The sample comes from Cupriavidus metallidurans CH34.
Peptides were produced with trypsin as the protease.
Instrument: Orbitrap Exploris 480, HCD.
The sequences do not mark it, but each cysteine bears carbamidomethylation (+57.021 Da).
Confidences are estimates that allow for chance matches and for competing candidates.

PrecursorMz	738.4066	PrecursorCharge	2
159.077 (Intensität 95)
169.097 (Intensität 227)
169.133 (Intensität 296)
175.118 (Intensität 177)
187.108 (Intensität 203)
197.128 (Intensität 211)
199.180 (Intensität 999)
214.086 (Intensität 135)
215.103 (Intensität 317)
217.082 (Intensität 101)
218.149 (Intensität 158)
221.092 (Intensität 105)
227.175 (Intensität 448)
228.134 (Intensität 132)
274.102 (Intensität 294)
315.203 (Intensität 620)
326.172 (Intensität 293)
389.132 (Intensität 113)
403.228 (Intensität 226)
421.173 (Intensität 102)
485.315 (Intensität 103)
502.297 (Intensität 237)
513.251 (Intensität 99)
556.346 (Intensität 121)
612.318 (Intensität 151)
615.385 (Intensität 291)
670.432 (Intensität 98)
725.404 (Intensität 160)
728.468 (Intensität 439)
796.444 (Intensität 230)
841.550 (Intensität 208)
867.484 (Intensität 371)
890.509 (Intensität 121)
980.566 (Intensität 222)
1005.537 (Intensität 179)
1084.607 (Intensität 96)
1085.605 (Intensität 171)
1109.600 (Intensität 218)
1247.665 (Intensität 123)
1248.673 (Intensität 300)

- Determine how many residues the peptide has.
  It has 14 residues.

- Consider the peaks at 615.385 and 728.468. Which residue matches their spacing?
  The residue matching the gap of 113.083 is leucine or isoleucine (L/I), residue mass 113.084.

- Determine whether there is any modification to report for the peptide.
  No.

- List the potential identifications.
  1. VDTGDFIIIVNAAK - confident, 99%

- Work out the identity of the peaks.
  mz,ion
187.108,a2
215.103,b2
218.149,y2
274.102,int DTG
389.132,int DTGD
403.228,y4
421.173,int TGDF
502.297,y5
615.385,y6
728.468,y7
841.550,y8

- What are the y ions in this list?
  y2, y4, y5, y6, y7 and y8.

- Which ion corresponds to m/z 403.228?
  The ion observed at m/z 403.228 is y4. It represents the last 4 residues (NAAK), charge 1+.

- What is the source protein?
  Large ribosomal subunit protein uL13 (rplM, Q1LRD0), residues 48 to 61.

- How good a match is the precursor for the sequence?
  That is an error of -3.0 ppm, since the calculated m/z is 738.4088.